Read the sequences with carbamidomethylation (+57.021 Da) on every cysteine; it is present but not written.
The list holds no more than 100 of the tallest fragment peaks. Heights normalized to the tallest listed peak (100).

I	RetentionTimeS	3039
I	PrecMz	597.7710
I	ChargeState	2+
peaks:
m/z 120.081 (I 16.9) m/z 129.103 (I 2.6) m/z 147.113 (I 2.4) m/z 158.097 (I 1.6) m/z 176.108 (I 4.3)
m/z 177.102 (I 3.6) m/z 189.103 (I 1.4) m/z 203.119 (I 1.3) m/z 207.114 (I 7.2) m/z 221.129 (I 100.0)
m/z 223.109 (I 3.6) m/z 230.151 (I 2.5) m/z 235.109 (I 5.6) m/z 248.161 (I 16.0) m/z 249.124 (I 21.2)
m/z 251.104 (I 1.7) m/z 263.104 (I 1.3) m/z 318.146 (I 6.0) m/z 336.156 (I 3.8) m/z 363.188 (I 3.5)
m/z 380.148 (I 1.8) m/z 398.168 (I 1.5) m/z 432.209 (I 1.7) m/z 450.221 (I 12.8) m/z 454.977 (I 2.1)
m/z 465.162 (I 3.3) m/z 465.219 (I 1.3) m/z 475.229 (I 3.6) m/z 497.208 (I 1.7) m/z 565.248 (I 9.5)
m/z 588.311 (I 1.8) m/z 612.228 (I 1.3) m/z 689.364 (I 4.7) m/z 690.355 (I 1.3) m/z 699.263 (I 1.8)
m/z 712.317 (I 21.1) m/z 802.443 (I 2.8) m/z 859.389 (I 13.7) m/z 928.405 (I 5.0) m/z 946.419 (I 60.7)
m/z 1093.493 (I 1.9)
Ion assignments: 120.081 is immonium F | 129.103 is y1-H2O | 147.113 is y1 | 207.114 is int(FS-CO) | 221.129 is a2 | 230.151 is y2-H2O | 235.109 is int(FS) | 248.161 is y2 | 249.124 is b2 | 263.104 is int(FD) | 318.146 is b3-H2O | 336.156 is b3 | 363.188 is y3 | 432.209 is y4-H2O | 450.221 is y4 | 465.162 is int(FDSD) | 465.219 is b4-H2O | 497.208 is int(SFFD) | 565.248 is y5 | 712.317 is y6 | 859.389 is y7 | 928.405 is y8-H2O | 946.419 is y8 | 1093.493 is y9
Potential peptides:
#1 TFSFFDSDTK [0.99]
Modifications: none | Bond coverage: 9 of 9 | Protein match: Nucleolar protein 8 (NOL8, Q76FK4) | Protein positions: 1045-1054 | Protein's organism: Homo sapiens | Residues whose order the peaks leave open: none

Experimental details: Species sampled: Homo sapiens. MS/MS fragmentation: HCD.